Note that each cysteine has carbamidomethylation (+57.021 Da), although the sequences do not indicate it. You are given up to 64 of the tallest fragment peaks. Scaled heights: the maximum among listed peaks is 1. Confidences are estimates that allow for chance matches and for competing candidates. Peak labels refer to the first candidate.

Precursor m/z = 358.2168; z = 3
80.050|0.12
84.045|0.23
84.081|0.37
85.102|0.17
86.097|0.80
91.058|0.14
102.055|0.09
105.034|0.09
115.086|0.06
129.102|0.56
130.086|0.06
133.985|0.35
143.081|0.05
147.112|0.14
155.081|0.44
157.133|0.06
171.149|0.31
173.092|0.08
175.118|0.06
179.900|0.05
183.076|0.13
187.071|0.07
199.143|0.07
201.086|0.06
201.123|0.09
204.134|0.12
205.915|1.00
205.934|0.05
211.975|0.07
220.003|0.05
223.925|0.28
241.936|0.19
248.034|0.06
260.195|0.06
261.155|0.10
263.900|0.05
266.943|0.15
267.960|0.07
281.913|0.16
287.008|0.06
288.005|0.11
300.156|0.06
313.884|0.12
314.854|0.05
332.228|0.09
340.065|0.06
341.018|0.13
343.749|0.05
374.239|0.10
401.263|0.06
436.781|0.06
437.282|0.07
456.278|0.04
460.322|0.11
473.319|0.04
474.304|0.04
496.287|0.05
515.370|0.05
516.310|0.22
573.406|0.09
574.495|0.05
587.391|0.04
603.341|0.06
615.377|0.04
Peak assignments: 147.112 y1 +K | 204.134 y2 +G | 332.228 y3 +K | 460.322 y4 +K | 573.406 y5 +I | 343.749 y6 2+ +L | 401.263 y7 2+ +D | 436.781 y8 2+ +A | 201.086 b2 +EA | 129.102 y1-H2O | 130.086 y1-NH3 | 183.076 b2-H2O | 102.055 a1 | 173.092 a2 | 300.156 int(ADL) | 84.045 immonium E-H2O | 84.081 immonium K-NH3 | 86.097 immonium L/I
Shortlist:
1. EAADLIKKGK (99%)
Elemental formula: C47H85N13O15
Monoisotopic mass: 1071.6288 Da
Precursor error: -0.2 ppm
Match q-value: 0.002
Observed mass: 1071.629 Da

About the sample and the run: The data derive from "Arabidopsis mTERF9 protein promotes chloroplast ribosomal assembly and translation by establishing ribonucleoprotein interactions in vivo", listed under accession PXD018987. Organism of origin: Arabidopsis thaliana. Protein cleavage by trypsin. MS used: Q Exactive.